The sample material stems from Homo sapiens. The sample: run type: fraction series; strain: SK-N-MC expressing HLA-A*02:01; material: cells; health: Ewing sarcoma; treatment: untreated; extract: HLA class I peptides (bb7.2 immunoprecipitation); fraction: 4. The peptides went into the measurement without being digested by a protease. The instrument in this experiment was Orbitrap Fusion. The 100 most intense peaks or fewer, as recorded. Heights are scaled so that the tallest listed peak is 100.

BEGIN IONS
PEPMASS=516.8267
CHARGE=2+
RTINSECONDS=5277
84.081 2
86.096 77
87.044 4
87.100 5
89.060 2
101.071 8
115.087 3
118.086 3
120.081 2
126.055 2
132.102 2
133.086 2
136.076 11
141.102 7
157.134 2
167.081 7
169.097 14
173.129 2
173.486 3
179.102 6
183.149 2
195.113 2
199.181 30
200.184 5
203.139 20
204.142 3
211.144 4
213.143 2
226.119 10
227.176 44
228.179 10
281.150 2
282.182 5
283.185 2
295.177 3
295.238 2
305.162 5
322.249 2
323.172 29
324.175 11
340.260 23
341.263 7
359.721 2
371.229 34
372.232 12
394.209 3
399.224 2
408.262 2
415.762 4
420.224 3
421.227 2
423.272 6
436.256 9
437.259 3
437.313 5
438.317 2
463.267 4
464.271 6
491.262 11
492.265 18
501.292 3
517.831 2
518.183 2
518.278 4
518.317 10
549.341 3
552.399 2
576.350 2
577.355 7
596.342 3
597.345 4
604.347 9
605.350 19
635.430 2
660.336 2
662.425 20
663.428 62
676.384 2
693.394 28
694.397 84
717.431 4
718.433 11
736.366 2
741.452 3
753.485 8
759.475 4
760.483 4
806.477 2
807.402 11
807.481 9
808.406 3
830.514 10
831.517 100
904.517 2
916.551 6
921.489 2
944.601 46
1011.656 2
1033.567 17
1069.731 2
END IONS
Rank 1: LLLPPQPALA
Probability: 99%
Not ruled out: none found
PTMs: none | Calculated monoisotopic mass: 1031.6379 Da | Share of listed intensity explained: 43% | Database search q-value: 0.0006 | From protein: Angiotensin-converting enzyme (ACE, P12821) | Protein's organism: Homo sapiens | Neutral mass: 1031.639 Da | Order taken from the database: P5-Q6, L9-A10
Assigned peaks:
immonium L/I 86.096
immonium L/I iso1 87.100
immonium Q 101.071
a_2 199.181
a_2 iso1 200.184
y_2 203.139
y_2 iso1 204.142
b_2 227.176
b_2 iso1 228.179
internal PAL 282.182
internal PAL iso1 283.185
b_3-H2O 322.249
internal PPQ 323.172
internal PPQ iso1 324.175
b_3 340.260
b_3 iso1 341.263
y_4 371.229
y_4 iso1 372.232
internal PQPA 394.209
internal PPQP 420.224
internal LPPQ 436.256
internal LPPQ iso1 437.259
b_4 437.313
b_4 iso1 438.317
internal PPQPA 491.262
y_6 596.342
internal PPQPAL 604.347
b_6 662.425
y_7 693.394
b_7 759.475
y_8 806.477
b_8 830.514